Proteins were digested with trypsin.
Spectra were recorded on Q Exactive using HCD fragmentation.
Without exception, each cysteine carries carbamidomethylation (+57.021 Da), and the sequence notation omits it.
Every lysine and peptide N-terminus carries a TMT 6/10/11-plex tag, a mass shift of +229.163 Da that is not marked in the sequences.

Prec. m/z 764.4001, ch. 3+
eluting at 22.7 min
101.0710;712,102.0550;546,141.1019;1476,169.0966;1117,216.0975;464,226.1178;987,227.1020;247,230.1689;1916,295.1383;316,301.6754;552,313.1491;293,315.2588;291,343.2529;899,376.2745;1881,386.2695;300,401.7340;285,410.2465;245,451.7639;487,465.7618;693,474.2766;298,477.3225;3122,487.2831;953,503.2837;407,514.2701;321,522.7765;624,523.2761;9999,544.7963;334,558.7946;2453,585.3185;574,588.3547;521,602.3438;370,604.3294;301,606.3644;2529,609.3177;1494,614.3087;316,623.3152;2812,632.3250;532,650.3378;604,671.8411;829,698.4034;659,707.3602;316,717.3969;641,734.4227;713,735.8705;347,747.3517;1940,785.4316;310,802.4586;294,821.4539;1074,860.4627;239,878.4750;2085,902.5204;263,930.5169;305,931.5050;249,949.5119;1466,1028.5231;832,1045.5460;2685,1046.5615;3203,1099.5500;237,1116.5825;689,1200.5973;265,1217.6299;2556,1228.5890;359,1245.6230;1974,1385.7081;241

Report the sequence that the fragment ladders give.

Given a precursor m/z of 764.4001 and a charge of 3+, the neutral mass equals 2290.178 Da.

Beginning at water plus a proton (19.018), read the y ions from the C-terminus:
y1 376.2745: +357.2567 = K(+229.16)
y2 477.3225: +101.0480 = T
y3 606.3644: +129.0419 = E
y4 734.4227: +128.0583 = Q
y5 821.4539: +87.0312 = S
y6 878.4750: +57.0211 = G
y7 949.5119: +71.0369 = A
y8 1046.5615: +97.0496 = P
Delta (MH+ - last y): 1244.62 = an unresolved gap

The b series is read from the N-terminus and starts from a proton (1.007):
b1 386.2695: +385.2622 = R with the terminal +229.16
b3 602.3438: +216.0743 = tentatively D + T, or E + S, order unknown
b5 802.4586: +200.1148 = tentatively L/I + S, or T + V, order unknown
b6 930.5169: +128.0583 = Q
b7 1045.5460: +115.0291 = D
b8 1116.5825: +71.0365 = A
b9 1245.6230: +129.0405 = E

These steps get as far as R[gap 216.0743][gap 200.1148]QDAEPAGSQETK, leaving the gaps open.

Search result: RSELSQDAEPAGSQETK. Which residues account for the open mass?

Gap 216.0743 -> SE (216.075)
Gap 200.1148 -> LS (200.116)
The peptide's calculated mass is 2290.181 Da.

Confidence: firm, 99%
Annotation:
* 101.0710 = imm Q
* 102.0550 = imm E
* 141.1019 = internal-PA-CO
* 169.0966 = internal-PA
* 216.0975 = internal-SQ
* 226.1178 = internal-PAG
* 227.1020 = internal-EP
* 230.1689 = whole tag
* 301.6754 = b3++
* 313.1491 = internal-PAGS
* 376.2745 = y1+
* 386.2695 = b1+
* 401.7340 = b5++
* 465.7618 = b6++
* 477.3225 = y2+
* 514.2701 = b7-H2O++
* 523.2761 = b7++
* 558.7946 = b8++
* 585.3185 = b3-NH3+
* 588.3547 = y3-H2O+
* 602.3438 = b3+
* 606.3644 = y3+
* 614.3087 = b9-H2O++
* 623.3152 = b9++
* 671.8411 = b10++
* 698.4034 = b4-NH3+
* 707.3602 = b11++
* 717.3969 = y4-NH3+
* 734.4227 = y4+
* 735.8705 = b12++
* 785.4316 = b5-NH3+
* 802.4586 = b5+
* 821.4539 = y5+
* 860.4627 = y6-H2O+
* 878.4750 = y6+
* 902.5204 = a6+
* 930.5169 = b6+
* 931.5050 = y7-H2O+
* 949.5119 = y7+
* 1028.5231 = b7-NH3+
* 1045.5460 = b7+
* 1046.5615 = y8+
* 1099.5500 = b8-NH3+
* 1116.5825 = b8+
* 1217.6299 = a9+
* 1228.5890 = b9-NH3+
* 1245.6230 = b9+